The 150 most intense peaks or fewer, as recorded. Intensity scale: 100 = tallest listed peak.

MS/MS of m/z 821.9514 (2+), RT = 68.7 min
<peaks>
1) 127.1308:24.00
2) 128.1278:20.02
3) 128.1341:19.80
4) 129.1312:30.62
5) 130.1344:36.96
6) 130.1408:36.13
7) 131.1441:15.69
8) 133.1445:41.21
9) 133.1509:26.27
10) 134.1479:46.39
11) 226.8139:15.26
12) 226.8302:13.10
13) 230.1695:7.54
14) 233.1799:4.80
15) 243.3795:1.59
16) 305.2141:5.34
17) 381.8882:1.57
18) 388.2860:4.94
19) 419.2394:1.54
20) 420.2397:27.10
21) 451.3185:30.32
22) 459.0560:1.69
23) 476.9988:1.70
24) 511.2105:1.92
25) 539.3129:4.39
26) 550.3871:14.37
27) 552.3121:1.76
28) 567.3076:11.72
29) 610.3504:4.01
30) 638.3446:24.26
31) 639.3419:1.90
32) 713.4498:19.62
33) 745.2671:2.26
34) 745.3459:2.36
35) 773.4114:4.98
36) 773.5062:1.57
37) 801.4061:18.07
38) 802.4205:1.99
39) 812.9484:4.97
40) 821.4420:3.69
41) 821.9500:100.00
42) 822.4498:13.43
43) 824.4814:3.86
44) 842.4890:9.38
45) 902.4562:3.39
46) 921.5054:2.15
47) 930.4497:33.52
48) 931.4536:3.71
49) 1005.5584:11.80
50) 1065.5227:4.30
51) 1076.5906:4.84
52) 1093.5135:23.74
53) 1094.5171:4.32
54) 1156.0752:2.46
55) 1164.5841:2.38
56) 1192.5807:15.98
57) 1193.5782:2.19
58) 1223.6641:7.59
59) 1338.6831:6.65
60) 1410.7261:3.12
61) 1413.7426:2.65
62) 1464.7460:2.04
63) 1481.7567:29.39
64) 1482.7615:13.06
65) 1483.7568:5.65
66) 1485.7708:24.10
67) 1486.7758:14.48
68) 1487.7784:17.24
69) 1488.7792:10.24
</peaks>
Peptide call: [+304.2071]-DFAYEYVK[+304.2071], probability 99%
Modified residues: a TMTpro tag on the N-terminus and a TMTpro tag on K8
Molecular formula: C66[13C]14H117N11[15N]4O21
Theoretical neutral mass: 1641.8900 Da
Precursor error: -1.0 ppm
Share of listed intensity explained: 78%
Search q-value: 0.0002
Protein: Putative membrane protein (Bd0152, Q6MRD6)
Taxon: Bdellovibrio bacteriovorus
Residues whose order the peaks leave open: none
Annotation:
451.3185 → y1
550.3871 → y2
713.4498 → y3
842.4890 → y4
1005.5584 → y5
1076.5906 → y6
1223.6641 → y7
420.2397 → b1
567.3076 → b2
638.3446 → b3
801.4061 → b4
930.4497 → b5
1093.5135 → b6
1192.5807 → b7
824.4814 → y4-H2O
539.3129 → a2
610.3504 → a3
773.4114 → a4
902.4562 → a5
1065.5227 → a6
1164.5841 → a7
812.9484 → p-H2O++
821.9500 → p++
305.2141 → intact tag
127.1308 → tag reporter
128.1278 → tag reporter
128.1341 → tag reporter
129.1312 → tag reporter
130.1344 → tag reporter
130.1408 → tag reporter
131.1441 → tag reporter
133.1445 → tag reporter
133.1509 → tag reporter
134.1479 → tag reporter
639.3419 → b3 isotope
822.4498 → p++ isotope
931.4536 → b5 isotope
1094.5171 → b6 isotope
1193.5782 → b7 isotope

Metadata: The sample material stems from Bdellovibrio bacteriovorus HD100. Experimental condition: strain: HD100 and K-12 MG1655; material: cell pellet; genotype: wild type; medium: Ca/HEPES buffer. Enzyme used for proteolysis: trypsin. Note that the instrument was Orbitrap Fusion Lumos.